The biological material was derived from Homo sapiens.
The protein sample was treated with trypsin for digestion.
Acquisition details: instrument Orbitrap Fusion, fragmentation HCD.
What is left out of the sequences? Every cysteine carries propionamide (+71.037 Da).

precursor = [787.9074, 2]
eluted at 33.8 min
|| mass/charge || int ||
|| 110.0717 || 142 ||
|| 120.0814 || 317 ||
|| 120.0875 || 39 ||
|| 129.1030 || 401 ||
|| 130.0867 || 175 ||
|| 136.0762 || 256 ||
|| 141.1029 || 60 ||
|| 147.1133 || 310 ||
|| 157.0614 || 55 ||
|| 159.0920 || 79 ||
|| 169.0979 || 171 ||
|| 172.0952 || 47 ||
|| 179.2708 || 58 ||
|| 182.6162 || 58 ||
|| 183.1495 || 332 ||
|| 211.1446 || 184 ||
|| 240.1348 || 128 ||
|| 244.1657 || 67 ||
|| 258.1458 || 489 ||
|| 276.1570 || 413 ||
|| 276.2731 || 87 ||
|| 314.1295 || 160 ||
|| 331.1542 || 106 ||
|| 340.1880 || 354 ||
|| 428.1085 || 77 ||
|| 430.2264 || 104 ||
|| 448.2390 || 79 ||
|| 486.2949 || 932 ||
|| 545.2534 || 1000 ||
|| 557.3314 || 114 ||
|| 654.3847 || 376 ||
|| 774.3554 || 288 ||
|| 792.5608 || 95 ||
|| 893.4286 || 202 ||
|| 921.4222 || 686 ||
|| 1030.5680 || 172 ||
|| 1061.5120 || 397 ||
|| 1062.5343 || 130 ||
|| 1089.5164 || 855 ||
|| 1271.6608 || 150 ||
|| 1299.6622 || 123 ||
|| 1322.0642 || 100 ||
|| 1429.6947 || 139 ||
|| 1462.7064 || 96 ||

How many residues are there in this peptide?
Residues: 14.

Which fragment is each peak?
120.0814 F immonium, 129.1030 y1-H2O, 130.0867 y1-NH3, 141.1029 internal-PA-CO, 147.1133 y1, 169.0979 internal-PA, 183.1495 internal-PI-CO, 211.1446 internal-PI, 258.1458 y2-H2O, 276.1570 y2, 314.1295 b2-NH3, 331.1542 b2, 340.1880 internal-PIE, 430.2264 b3, 486.2949 y4, 545.2534 b4, 557.3314 y5, 654.3847 y6, 774.3554 b7, 893.4286 a8, 921.4222 b8, 1030.5680 y10, 1089.5164 b10, 1271.6608 a12, 1299.6622 b12

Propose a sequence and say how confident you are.
- CRVN[Deamidated]SAAFPAPIEK 99%